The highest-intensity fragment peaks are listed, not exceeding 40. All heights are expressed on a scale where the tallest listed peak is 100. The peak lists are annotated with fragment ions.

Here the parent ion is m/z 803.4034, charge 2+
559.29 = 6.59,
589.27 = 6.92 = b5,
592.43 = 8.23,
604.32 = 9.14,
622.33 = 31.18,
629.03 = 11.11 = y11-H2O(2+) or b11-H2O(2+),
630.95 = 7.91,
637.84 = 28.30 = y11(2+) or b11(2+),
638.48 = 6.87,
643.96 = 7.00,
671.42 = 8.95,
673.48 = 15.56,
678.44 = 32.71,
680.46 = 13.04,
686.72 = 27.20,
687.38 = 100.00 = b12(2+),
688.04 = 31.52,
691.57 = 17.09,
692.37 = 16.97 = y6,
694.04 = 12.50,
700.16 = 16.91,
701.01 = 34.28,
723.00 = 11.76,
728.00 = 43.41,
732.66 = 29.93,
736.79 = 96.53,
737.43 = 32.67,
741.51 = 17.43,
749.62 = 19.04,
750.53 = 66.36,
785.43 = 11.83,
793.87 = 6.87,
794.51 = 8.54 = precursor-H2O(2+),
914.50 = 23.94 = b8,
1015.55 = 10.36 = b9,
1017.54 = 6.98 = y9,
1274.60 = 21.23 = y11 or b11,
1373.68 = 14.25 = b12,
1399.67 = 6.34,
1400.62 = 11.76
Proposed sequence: MISRTPEVTC[Carbamidomethyl]VVVD
Probability: 98%
Elemental formula: C67H116N18O23S2; Calculated mass: 1604.7902 Da; Intensity explained: 28%; Cleavages seen: 4 of 13; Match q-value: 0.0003; Measured neutral mass: 1604.792 Da; Stretches of unproven order: M1-T5, P6-V8, C10-V12, V13-D14

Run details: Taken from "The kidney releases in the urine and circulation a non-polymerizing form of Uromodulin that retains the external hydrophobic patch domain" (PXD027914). The sample was taken from Homo sapiens. Proteins were subjected to digestion with chymotrypsin. Fragmentation | CID. Fragment tolerance: 0.5 m/z.